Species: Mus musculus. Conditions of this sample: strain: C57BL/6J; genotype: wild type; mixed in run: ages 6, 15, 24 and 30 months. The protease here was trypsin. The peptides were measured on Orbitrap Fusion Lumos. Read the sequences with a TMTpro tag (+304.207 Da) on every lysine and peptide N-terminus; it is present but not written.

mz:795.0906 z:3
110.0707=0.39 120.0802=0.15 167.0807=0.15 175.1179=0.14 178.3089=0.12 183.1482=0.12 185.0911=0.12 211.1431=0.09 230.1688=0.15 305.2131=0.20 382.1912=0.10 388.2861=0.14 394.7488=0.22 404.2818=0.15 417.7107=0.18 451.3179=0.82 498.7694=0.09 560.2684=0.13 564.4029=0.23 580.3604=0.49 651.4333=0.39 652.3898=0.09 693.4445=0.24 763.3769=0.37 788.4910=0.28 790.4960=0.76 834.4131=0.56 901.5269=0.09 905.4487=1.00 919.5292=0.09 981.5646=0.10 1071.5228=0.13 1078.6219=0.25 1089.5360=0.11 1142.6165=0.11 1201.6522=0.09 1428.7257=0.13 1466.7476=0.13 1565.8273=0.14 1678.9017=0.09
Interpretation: AEEEAAPSIFDEPLEK - 99%
Formula: C94[13C]14H169N19[15N]4O36; Monoisotopic mass: 2382.2452 Da; Bond coverage: 8 of 15; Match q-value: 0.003; Order not fixed by the main ion series: A1-E4, P7-S8, I9-E12
Explained peaks: 120.0802: F immonium, 167.0807: internal PS-H2O, 183.1482: internal PL-CO, 185.0911: internal PS, 211.1431: internal PL, 305.2131: cleaved tag, 451.3179: y1, 560.2684: internal PSIFD, 580.3604: y2, 693.4445: y3, 763.3769: b4, 790.4960: y4, 834.4131: b5, 901.5269: y5-H2O, 905.4487: b6, 1071.5228: b8-H2O, 1089.5360: b8